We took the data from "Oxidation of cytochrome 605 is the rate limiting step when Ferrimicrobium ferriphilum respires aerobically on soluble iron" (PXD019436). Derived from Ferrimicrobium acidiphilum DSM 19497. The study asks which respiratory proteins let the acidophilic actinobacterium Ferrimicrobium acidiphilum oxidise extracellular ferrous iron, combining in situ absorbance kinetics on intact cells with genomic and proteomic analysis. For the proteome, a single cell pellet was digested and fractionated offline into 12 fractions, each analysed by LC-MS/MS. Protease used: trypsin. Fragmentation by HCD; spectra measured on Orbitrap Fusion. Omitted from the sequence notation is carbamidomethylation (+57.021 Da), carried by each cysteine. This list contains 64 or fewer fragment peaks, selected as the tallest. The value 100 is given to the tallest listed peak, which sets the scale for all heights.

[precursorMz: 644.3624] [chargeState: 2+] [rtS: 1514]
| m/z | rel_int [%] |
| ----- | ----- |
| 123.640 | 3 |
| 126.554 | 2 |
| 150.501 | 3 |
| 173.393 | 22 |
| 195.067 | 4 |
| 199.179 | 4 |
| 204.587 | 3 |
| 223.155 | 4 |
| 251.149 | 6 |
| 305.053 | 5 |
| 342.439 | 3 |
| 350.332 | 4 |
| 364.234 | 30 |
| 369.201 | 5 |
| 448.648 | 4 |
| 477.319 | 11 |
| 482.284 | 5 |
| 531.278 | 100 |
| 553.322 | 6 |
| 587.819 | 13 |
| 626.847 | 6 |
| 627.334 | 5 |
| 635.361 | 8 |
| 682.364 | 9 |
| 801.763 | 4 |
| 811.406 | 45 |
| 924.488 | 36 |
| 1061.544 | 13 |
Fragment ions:
- 369.201: y3 +HGR
- 482.284: y4 +L
- 553.322: y5 +A
- 682.364: y6 +E
- 811.406: y7 +E
- 924.488: y8 +I
- 1061.544: y9 +H
- 531.278: y9++
- 587.819: y10++ +L
- 364.234: b3 +LLH
- 477.319: b4 +I
- 199.179: a2
- 635.361: parent-H2O++
- 223.155: internal LH-CO
- 251.149: internal LH
Ranking: {"LLHIEEALHGR": "secure"}
Molecular formula: C57H94N18O16; Monoisotopic mass: 1286.7095 Da; Explained intensity: 81%; Backbone bonds with an ion: 8 of 10; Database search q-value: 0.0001; Neutral mass: 1286.710 Da